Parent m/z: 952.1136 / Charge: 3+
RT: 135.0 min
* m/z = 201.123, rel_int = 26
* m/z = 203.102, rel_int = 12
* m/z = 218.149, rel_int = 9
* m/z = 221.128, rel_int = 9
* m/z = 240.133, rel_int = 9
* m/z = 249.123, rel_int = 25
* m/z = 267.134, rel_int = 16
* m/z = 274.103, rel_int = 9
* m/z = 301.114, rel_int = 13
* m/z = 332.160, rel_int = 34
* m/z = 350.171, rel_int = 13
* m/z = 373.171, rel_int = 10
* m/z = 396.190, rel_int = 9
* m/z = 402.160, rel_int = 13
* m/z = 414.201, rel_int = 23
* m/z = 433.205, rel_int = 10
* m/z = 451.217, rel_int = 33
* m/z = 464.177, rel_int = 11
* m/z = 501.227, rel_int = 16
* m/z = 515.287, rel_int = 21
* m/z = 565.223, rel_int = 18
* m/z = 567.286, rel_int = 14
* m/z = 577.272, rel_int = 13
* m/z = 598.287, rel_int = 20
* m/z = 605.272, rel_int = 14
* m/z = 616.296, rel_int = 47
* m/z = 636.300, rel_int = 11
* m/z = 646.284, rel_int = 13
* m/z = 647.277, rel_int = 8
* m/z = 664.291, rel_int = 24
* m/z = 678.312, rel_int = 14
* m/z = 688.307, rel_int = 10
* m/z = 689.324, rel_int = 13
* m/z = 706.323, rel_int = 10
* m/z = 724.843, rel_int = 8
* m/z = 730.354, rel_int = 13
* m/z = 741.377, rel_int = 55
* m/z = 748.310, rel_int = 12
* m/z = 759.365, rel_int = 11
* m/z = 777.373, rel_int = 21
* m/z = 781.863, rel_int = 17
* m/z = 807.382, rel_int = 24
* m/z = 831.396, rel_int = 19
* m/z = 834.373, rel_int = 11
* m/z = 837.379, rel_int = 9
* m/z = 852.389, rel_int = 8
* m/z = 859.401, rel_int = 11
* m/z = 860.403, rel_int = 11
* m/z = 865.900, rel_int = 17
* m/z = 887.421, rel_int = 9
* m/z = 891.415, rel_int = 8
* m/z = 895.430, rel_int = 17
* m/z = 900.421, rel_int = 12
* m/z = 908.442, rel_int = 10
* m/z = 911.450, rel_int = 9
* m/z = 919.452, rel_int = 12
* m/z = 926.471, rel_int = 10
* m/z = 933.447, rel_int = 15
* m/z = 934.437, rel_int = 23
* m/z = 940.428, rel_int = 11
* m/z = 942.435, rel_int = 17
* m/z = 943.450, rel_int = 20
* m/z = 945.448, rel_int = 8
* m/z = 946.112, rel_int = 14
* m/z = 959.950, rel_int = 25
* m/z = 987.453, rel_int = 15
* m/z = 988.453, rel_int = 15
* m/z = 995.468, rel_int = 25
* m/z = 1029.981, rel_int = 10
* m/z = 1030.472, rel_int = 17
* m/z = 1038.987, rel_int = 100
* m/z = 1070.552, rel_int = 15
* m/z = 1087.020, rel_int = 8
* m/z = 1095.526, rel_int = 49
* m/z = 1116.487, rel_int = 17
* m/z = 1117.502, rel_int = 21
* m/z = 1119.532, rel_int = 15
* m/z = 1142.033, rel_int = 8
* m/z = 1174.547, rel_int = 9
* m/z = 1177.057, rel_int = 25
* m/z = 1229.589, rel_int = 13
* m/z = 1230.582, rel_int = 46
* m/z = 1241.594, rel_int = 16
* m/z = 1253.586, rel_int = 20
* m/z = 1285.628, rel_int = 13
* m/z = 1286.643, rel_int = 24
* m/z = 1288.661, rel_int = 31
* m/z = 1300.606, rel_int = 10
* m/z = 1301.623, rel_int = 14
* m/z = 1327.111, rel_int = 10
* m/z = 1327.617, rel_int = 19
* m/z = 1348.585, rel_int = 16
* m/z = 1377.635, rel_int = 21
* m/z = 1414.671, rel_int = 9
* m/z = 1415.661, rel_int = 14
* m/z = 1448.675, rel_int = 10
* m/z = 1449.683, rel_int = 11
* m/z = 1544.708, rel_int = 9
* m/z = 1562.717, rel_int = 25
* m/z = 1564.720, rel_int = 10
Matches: {"VTGDQYISAEQVNAFC[Carbamidomethyl]GSK[Carboxymethyl]PEPEAAK": "unlikely"}
Fragment assignments: 201.123 [b2], 218.149 [y2], 240.133 [b3-H2O], 274.103 [internal-TGD], 301.114 [internal-GDQ], 373.171 [b4], 402.160 [internal-TGDQ], 464.177 [internal-GDQY], 501.227 [b5], 515.287 [y5], 616.296 [y11²⁺], 636.300 [a6], 646.284 [b6-H2O], 647.277 [b6-NH3], 664.291 [b6], 741.377 [y7], 759.365 [b7-H2O], 777.373 [b7], 887.421 [y16-NH3²⁺], 946.112 [parent-H2O³⁺], 987.453 [y18-NH3²⁺], 1030.472 [y19-H2O²⁺], 1087.020 [y20-H2O²⁺], 1174.547 [b11-H2O], 1241.594 [y22²⁺], 1327.617 [y24²⁺], 1449.683 [y13]

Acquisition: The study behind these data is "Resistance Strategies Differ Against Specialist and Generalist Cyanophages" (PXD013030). Sample details: organism: Synechococcus; treatment: cyanophage infection. The proteins were cleaved with trypsin. Peptides were fragmented with HCD and the spectra were recorded on Q Exactive.